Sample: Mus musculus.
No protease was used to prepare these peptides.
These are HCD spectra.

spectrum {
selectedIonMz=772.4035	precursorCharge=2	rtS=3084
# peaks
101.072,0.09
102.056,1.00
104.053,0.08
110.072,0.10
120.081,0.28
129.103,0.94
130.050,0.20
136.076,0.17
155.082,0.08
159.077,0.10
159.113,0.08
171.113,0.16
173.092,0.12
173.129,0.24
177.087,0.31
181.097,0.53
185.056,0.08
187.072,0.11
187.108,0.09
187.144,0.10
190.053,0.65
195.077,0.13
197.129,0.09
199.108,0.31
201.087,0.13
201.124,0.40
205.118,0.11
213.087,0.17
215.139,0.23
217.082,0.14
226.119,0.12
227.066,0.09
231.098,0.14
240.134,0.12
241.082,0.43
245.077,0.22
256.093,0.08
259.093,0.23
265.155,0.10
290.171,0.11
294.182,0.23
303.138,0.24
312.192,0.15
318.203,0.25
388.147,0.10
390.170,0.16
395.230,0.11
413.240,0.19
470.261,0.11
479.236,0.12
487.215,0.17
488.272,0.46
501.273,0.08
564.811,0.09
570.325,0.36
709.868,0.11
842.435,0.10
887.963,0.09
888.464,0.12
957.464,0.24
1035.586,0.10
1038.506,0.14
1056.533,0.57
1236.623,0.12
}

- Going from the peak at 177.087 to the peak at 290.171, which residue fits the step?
  The gap is 113.084, which matches leucine or isoleucine (L/I), residue mass 113.084.

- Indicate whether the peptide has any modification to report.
  No, there is none to report.

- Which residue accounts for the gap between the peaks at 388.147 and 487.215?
  The observed gap, 99.068, agrees with the residue mass of valine (V), 99.068.

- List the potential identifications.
  DSANVKQVDVPTLTG
Reliability: firm

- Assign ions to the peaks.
  Imm-Q = 101.072 | y2-H2O = 159.077 | y2 = 177.087 | b2-H2O = 185.056 | b3-H2O = 256.093 | y3 = 290.171 | PTL-H2O internal = 294.182 | PTL internal = 312.192 | b4 = 388.147 | PTLT internal = 413.240 | y5-H2O = 470.261 | b9++ = 479.236 | b5 = 487.215 | y5 = 488.272 | y11-NH3++ = 570.325 | b8 = 842.435 | b9 = 957.464 | b10 = 1056.533 | b12-H2O = 1236.623

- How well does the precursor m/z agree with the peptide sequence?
  Against the calculated m/z of 772.4018, the error is +2.3 ppm.

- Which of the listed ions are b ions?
  b4, b5, b8, b9 and b10.